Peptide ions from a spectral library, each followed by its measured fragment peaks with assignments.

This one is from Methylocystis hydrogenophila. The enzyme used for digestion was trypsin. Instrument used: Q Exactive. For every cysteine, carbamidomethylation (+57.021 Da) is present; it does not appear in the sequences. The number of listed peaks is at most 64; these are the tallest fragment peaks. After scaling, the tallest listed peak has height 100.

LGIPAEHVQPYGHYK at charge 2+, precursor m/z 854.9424
129.102 = 4 y1-H2O
136.075 = 3 Y immonium
141.102 = 2 internal PA-CO
147.112 = 2 y1
169.097 = 5 internal PA
171.113 = 3 b2
272.170 = 2
284.196 = 3 b3
298.140 = 8 internal PAE
310.177 = 11 y2
339.203 = 2 internal GIPA
407.202 = 2
435.198 = 8 internal PAEH
447.235 = 5 y3
455.204 = 2 internal PYGH
468.245 = 3
504.256 = 7 y4
534.268 = 10 internal PAEHV
544.765 = 5
558.765 = 9
564.782 = 6 y9++
581.328 = 2 b6
618.270 = 3 internal PYGHY
626.301 = 2
629.306 = 4 y10++
640.299 = 7
649.301 = 2
662.326 = 11 internal PAEHVQ
664.824 = 3 y11++
667.318 = 2 y5
686.368 = 4
686.859 = 3
690.393 = 2 a7
700.361 = 5 b13++
704.348 = 7 y12-H2O++
704.845 = 8 y12-H2O++ isotope
713.349 = 100 y12++
718.388 = 7 b7
746.356 = 2
764.373 = 36 y6
767.896 = 2
769.892 = 5 y13++
781.886 = 3 b14++
789.462 = 3 a8
791.390 = 2
798.406 = 2 y14++
817.457 = 7 b8
845.936 = 5 prec-H2O++
846.437 = 6 prec-NH3++
874.418 = 5
875.408 = 15 y7-NH3
892.432 = 7 y7
922.436 = 2
945.517 = 13 b9
979.475 = 2
991.500 = 15 y8
1116.517 = 5
1128.556 = 15 y9
1205.634 = 3 b11
1257.608 = 6 y10
1262.668 = 4
1328.638 = 6 y11
1399.727 = 3
1425.693 = 25 y12
Posterior probability: 99%

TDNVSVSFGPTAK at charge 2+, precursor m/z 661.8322
110.072 = 4
120.081 = 7 F immonium
129.066 = 3
129.102 = 6 y1-H2O
130.086 = 3 y1-NH3
136.076 = 2
143.118 = 2
147.113 = 7 y1
169.097 = 3 internal VS-H2O
171.077 = 7
175.119 = 3
186.124 = 20 internal NV-CO
187.108 = 2 internal VS
189.087 = 9 a2
201.123 = 2 y2-NH3
214.119 = 7 internal NV
217.082 = 25 b2
218.150 = 4 y2
219.149 = 8
230.078 = 8 internal DN
247.144 = 4
270.145 = 2 internal PTA
283.140 = 2
284.124 = 2
303.129 = 5 a3
313.114 = 4 b3-H2O
327.167 = 2 internal GPTA
329.146 = 2 internal DNV
331.125 = 48 b3
367.160 = 7
376.186 = 2
381.140 = 2
384.187 = 4
385.170 = 10
402.198 = 17 a4
416.251 = 13 y4
430.194 = 12 b4
454.191 = 3
464.179 = 2
472.209 = 2
473.272 = 23 y5
482.187 = 4
499.215 = 4 b5-H2O
500.201 = 4 b5-NH3
517.227 = 4 b5
519.292 = 2
536.245 = 2
581.258 = 2
598.284 = 2 b6-H2O
620.340 = 18 y6
644.315 = 3
649.317 = 3
707.373 = 49 y7
748.383 = 3
806.442 = 24 y8
849.434 = 5
875.472 = 4
893.473 = 100 y9
948.494 = 4
992.541 = 14 y10
1077.536 = 6
1089.559 = 2 y11-NH3
1106.586 = 8 y11
1232.592 = 3
Posterior probability: 99%

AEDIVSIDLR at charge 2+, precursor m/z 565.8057
84.045 = 6 E-H2O immonium
84.081 = 5
86.097 = 39 L/I immonium
102.055 = 15 E immonium
104.053 = 3
110.072 = 6
120.081 = 9
129.103 = 6
136.076 = 4
141.102 = 3
143.118 = 4
147.113 = 3
155.082 = 13
157.134 = 3
158.093 = 2 y1-NH3
159.091 = 5
171.113 = 5
173.092 = 55 a2
175.119 = 17 y1
183.078 = 3 b2-H2O
183.113 = 2 internal SI-H2O
185.165 = 3 internal IV-CO
201.087 = 53 b2
201.123 = 36 internal SI
213.160 = 2 internal IV
226.119 = 3
227.066 = 2 internal ED-H2O
227.102 = 2
229.118 = 17
233.164 = 2
244.129 = 4
245.077 = 12 internal ED
246.156 = 1
271.175 = 1 y2-NH3
288.203 = 77 y2
298.102 = 3 b3-H2O
300.154 = 5
312.158 = 2
316.114 = 100 b3
328.187 = 3 internal DIV
340.151 = 1 internal EDI-H2O
358.160 = 3 internal EDI
386.203 = 2 y3-NH3
401.203 = 25 a4
403.231 = 7 y3
415.180 = 4
429.197 = 13 b4
479.273 = 4
500.271 = 2 a5
516.313 = 8 y4
528.267 = 2 b5
559.320 = 3
582.827 = 3
603.346 = 72 y5
627.358 = 3
684.401 = 3 y6-H2O
702.415 = 92 y6
719.354 = 8
815.499 = 22 y7
816.512 = 7
831.431 = 2
832.435 = 4
903.474 = 3
930.526 = 52 y8
Posterior probability: 99%

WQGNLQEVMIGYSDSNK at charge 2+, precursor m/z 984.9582
136.075 = 10 Y immonium
147.113 = 12 y1
159.092 = 74 W immonium
170.060 = 26
175.119 = 12
186.087 = 5 internal QG
187.087 = 9
197.128 = 5
201.124 = 4
204.113 = 28
215.118 = 4
242.149 = 6 internal LQ
245.126 = 11
261.156 = 11 y2
283.104 = 5
285.157 = 6 internal GNL
298.118 = 38 b2-NH3
300.129 = 5 internal QGN
315.145 = 33 b2
348.187 = 18 y3
413.217 = 8 internal QGNL
463.215 = 12 y4
469.181 = 8 b4-NH3
486.208 = 12 b4
550.246 = 41 y5
565.238 = 4
571.299 = 6 a5
582.266 = 10 b5-NH3
599.294 = 13 b5
641.317 = 4
693.299 = 4
710.326 = 10 b6-NH3
713.309 = 20 y6
752.336 = 4
770.330 = 100 y7
772.347 = 5
839.375 = 10 b7-NH3
883.414 = 50 y8
885.450 = 4
938.429 = 9 b8-NH3
939.441 = 9
955.467 = 5 b8
967.933 = 6
976.456 = 6 prec-NH3++
991.487 = 5
1014.459 = 59 y9
1069.480 = 9 b9-NH3
1077.520 = 10
1113.521 = 38 y10
1199.605 = 11 b10
1200.635 = 4
1208.697 = 5
1225.554 = 5 y11-NH3
1242.571 = 41 y11
1269.603 = 4
1334.584 = 5
1352.633 = 4 y12-H2O
1353.601 = 15 y12-NH3
1370.632 = 28 y12
1483.714 = 12 y13
1597.758 = 5 y14
1637.758 = 10 y15-NH3
1654.776 = 47 y15
1656.770 = 18
Posterior probability: 99%

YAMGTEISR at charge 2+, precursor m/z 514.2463
72.082 = 13
74.061 = 3 T immonium
84.045 = 5 E-H2O immonium
84.081 = 9
86.097 = 34 L/I immonium
101.071 = 3
102.055 = 6 E immonium
104.053 = 32 M immonium
110.072 = 7
119.049 = 2
120.081 = 6
127.087 = 3
129.103 = 9
130.086 = 4
136.076 = 100 Y immonium
143.118 = 3
147.113 = 6
155.082 = 2
157.133 = 3
158.092 = 3 y1-NH3
171.113 = 5
172.072 = 3
175.090 = 3 internal AM-CO
175.119 = 13 y1
183.113 = 3 internal IS-H2O
185.129 = 2
186.087 = 3
187.107 = 3
189.069 = 3 internal MG
201.124 = 3 internal IS
203.085 = 3 internal AM
207.113 = 73 a2
215.138 = 4
235.108 = 50 b2
240.134 = 2
244.166 = 3
246.156 = 2
262.151 = 5 y2
276.166 = 2
288.119 = 2 internal GTE
364.683 = 2
375.235 = 8 y3
388.193 = 5 y7-H2O++
464.231 = 3
475.993 = 9
476.326 = 8
476.660 = 2
504.279 = 6 y4
505.735 = 3 prec-NH3++
601.343 = 2
605.325 = 10 y5
627.293 = 3
644.338 = 5 y6-H2O
645.358 = 3
662.347 = 54 y6
714.374 = 3
728.356 = 3
729.391 = 3
742.320 = 3
744.436 = 2
775.380 = 4 y7-H2O
793.387 = 64 y7
864.425 = 22 y8
914.422 = 2
Posterior probability: 99%